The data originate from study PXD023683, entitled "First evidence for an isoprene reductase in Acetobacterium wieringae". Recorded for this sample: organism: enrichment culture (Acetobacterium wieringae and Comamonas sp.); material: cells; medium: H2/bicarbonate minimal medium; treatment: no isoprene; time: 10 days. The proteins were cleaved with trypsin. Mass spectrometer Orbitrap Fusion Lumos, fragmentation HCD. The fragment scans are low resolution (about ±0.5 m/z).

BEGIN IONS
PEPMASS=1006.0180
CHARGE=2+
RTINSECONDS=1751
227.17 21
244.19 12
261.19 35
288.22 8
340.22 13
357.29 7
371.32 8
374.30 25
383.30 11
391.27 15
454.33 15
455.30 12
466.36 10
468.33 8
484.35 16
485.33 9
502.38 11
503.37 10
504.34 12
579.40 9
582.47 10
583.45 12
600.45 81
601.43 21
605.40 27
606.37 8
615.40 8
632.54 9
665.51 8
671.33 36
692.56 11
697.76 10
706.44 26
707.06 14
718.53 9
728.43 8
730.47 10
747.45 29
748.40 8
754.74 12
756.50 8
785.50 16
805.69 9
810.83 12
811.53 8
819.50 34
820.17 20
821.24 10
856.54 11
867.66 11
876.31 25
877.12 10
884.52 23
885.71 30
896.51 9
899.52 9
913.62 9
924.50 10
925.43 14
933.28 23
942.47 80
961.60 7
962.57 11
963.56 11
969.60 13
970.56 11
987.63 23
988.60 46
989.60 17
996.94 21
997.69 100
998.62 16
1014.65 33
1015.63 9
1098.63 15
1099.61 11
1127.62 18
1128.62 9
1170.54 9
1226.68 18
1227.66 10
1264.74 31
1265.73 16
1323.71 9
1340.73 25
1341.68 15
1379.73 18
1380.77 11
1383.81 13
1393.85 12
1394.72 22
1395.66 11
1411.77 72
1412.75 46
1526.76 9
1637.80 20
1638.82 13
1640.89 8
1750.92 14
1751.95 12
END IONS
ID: KIENFDHLTQNAPEINK (confidence 99%)
Monoisotopic mass: 2010.0171 Da; Share of listed intensity explained: 58%; Bonds covered: 15 of 16
Fragment annotation: 244.19 is y2-NH3 | 261.19 is y2 | 357.29 is y3-NH3 | 371.32 is b3 | 374.30 is y3 | 468.33 is b4-NH3 | 503.37 is y4 | 600.45 is y5 | 601.43 is y5 M+1 | 615.40 is b5-NH3 | 632.54 is b5 | 671.33 is y6 | 730.47 is b6-NH3 | 747.45 is b6 | 748.40 is b6 M+1 | 785.50 is y7 | 819.50 is b14(2+) | 856.54 is a7 | 884.52 is b7 | 885.71 is y15(2+) | 896.51 is y8-NH3 | 913.62 is y8 | 942.47 is y16(2+) | 969.60 is a8 | 996.94 is prec-H2O(2+) | 1014.65 is y9 | 1015.63 is y9 M+1 | 1098.63 is b9 | 1099.61 is b9 M+1 | 1127.62 is y10 | 1128.62 is y10 M+1 | 1226.68 is b10 | 1227.66 is b10 M+1 | 1264.74 is y11 | 1265.73 is y11 M+1 | 1323.71 is b11-NH3 | 1340.73 is b11 | 1341.68 is b11 M+1 | 1379.73 is y12 | 1380.77 is y12 M+1 | 1383.81 is a12 | 1393.85 is b12-H2O | 1394.72 is b12-NH3 | 1395.66 is b12-NH3 M+1 | 1411.77 is b12 | 1412.75 is b12 M+1 | 1526.76 is y13 | 1637.80 is b14 | 1638.82 is b14 M+1 | 1640.89 is y14 | 1750.92 is b15